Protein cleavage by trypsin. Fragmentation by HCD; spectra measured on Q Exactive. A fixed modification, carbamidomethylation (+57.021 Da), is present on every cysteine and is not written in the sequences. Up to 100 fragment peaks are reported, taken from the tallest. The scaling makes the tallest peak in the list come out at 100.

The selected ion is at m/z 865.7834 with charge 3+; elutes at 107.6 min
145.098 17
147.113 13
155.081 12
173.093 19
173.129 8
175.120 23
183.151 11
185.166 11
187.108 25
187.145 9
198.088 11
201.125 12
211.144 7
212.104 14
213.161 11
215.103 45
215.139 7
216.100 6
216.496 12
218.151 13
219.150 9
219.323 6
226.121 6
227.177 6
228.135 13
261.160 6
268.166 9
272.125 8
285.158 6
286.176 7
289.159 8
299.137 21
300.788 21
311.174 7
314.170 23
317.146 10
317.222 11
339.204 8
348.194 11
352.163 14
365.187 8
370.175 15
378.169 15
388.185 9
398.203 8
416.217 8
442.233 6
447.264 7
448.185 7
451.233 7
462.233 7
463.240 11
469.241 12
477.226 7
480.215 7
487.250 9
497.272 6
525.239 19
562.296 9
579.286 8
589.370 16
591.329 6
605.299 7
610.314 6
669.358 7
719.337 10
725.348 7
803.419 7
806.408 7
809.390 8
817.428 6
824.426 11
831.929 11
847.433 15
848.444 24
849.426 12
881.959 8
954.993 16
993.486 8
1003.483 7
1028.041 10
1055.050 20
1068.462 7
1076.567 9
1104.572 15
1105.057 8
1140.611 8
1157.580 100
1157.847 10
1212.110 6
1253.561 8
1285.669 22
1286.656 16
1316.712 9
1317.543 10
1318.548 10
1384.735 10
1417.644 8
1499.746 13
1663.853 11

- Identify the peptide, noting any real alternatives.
  ATGSAVSIFVYDVKPGAEEQTQVAK - 0.99

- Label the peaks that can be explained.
  147.11 y1; 218.15 y2; 317.22 y3; 803.42 y7; 1157.58 y11; 579.29 y11 2+; 1285.67 y12; 1384.74 y13; 1499.75 y14; 831.93 y15 2+; 954.99 y17 2+; 1055.05 y19 2+; 1104.57 y20 2+; 1212.11 y23 2+; 173.09 b2; 317.15 b4; 388.19 b5; 487.25 b6; 1663.85 b17; 201.13 y2-NH3; 155.08 b2-H2O; 212.10 b3-H2O; 299.14 b4-H2O; 370.18 b5-H2O; 469.24 b6-H2O; 669.36 b8-H2O; 145.10 a2

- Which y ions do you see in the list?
  y1, y2, y3, y7, y11, y12, y13, y14, y15, y17, y19, y20 and y23.

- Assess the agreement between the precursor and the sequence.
  The error is +2.1 ppm relative to the theoretical m/z of 865.7815.

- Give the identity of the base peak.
  The ion at m/z 1157.580 is y11, corresponding to the last 11 residues (PGAEEQTQVAK), charge 1+.